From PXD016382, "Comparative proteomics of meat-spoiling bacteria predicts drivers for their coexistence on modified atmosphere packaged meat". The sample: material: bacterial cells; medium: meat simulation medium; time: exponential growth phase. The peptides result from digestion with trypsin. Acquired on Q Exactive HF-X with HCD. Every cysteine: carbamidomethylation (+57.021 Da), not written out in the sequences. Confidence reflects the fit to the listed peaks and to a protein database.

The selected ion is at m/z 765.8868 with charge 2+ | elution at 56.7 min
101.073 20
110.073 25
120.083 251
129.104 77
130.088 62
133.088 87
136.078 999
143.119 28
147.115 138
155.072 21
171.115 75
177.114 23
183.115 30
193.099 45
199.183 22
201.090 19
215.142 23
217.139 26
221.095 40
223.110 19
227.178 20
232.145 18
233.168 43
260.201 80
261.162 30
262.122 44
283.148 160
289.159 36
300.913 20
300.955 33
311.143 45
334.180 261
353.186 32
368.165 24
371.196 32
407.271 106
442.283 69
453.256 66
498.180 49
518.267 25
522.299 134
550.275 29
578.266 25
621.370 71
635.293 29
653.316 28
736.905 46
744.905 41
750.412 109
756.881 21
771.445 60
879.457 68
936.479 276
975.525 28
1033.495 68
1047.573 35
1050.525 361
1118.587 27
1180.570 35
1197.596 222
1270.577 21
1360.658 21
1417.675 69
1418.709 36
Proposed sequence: LGYFNGEEVDFLK [secure]
Chemical formula: C72H103N15O22; Theoretical neutral mass: 1529.7402 Da; Error: +12.3 ppm; Source protein: RNA polymerase subunit sigma-70 (CKN69_02605, A0A2R8A4C1); Protein positions: 221-233
Assigned peaks: Imm-F (120.083), y1-H2O (129.104), y1-NH3 (130.088), Imm-Y (136.078), a2 (143.119), y1 (147.115), b2 (171.115), internal-GY-CO (193.099), internal-GY (221.095), internal-FL-CO (233.168), y2 (260.201), internal-FL (261.162), internal-FN (262.122), internal-YF-CO (283.148), internal-YF (311.143), b3 (334.180), internal-GYF (368.165), y3 (407.271), y4 (522.299), b5-NH3 (578.266), y5 (621.370), b6-NH3 (635.293), y6 (750.412), prec-H2O²⁺ (756.881), y7 (879.457), y8 (936.479), y9-NH3 (1033.495), y9 (1050.525), y10-NH3 (1180.570), y10 (1197.596), y11 (1360.658), y12 (1417.675)